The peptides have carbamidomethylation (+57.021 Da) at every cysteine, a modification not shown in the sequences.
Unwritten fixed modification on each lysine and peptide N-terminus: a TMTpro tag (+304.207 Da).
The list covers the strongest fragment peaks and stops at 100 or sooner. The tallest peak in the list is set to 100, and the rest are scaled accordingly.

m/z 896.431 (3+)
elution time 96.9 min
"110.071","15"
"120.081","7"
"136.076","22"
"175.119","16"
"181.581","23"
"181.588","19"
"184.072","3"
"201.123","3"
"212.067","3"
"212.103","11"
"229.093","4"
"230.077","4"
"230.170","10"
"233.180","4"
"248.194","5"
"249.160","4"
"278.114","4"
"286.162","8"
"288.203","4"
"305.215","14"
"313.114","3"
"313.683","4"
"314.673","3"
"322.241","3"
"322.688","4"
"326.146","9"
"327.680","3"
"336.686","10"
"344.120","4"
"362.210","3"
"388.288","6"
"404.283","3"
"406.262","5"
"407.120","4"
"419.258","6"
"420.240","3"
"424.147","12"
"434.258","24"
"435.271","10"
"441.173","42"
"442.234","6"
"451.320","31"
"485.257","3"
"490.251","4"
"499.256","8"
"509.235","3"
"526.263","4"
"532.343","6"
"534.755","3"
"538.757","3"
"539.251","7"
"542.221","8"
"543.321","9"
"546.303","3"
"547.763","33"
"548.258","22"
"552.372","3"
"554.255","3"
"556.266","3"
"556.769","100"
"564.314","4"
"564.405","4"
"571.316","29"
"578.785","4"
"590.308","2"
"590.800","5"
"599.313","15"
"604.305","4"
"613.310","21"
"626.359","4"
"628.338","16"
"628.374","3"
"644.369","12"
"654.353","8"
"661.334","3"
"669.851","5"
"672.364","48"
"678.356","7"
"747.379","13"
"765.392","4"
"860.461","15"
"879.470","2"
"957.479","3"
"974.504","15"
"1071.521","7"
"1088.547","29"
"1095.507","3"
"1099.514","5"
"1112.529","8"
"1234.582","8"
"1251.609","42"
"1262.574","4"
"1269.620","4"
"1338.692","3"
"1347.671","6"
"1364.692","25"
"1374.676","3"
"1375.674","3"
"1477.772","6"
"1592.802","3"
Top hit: EHTPNNDILYNNIS[+79.9663]NEFIR, probability 99%
Modifications: phosphorylation on S14
Chemical formula: C108[13C]7H177N30[15N]2O40P
Calculated mass: 2686.2713 Da
Cleavages seen: 13 of 18
Protein's organism: Plasmodium falciparum
Labelled peaks: 175.119 y1 +R, 288.203 y2 +I, 435.271 y3 +F, 564.314 y4 +E, 678.356 y5 +N, 434.258 b1 +E, 571.316 b2 +H, 286.162 b2++, 672.364 b3 +T, 336.686 b3++, 442.234 b5++ +PN, 499.256 b6++ +N, 1112.529 b7 +D, 556.769 b7++, 613.310 b8++ +I, 1338.692 b9 +L, 669.851 b9++, 546.303 y4-H2O, 661.334 y5-NH3, 747.379 y6-H3PO4, 860.461 y7-H3PO4, 974.504 y8-H3PO4, 1088.547 y9-H3PO4, 1251.609 y10-H3PO4, 1364.692 y11-H3PO4, 1477.772 y12-H3PO4, 1592.802 y13-H3PO4, 654.353 b3-H2O, 327.680 b3-H2O++, 490.251 b6-H2O++, 1095.507 b7-NH3, 547.763 b7-H2O++, 548.258 b7-NH3++, 604.305 b8-H2O++, 406.262 a1, 543.321 a2, 644.369 a3, 212.103 internal-PN, 229.093 internal-NN, 230.077 internal-ND, 278.114 internal-YN, 326.146 internal-PNN, 344.120 internal-NND, 441.173 internal-PNND, 554.255 internal-PNNDI, 110.071 H immonium, 120.081 F immonium, 136.076 Y immonium, 305.215 intact tag

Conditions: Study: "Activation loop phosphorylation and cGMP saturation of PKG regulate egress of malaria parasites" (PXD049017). The sample derives from Plasmodium falciparum 3D7. Sample conditions: strain: 3D7; material: schizonts; treatment: compound 2 for 2 h then washout for 15 min; extract: phosphopeptides (SMOAC TiO2 and Fe-NTA), high pH reversed-phase fraction; tmt mix: PKG-GFP control, pkg T695A and pkg T695E lines (rapamycin treated), 3 biological x 2 technical replicates; fraction: 4. Digestion enzyme: trypsin. Instrument: Orbitrap Eclipse, HCD.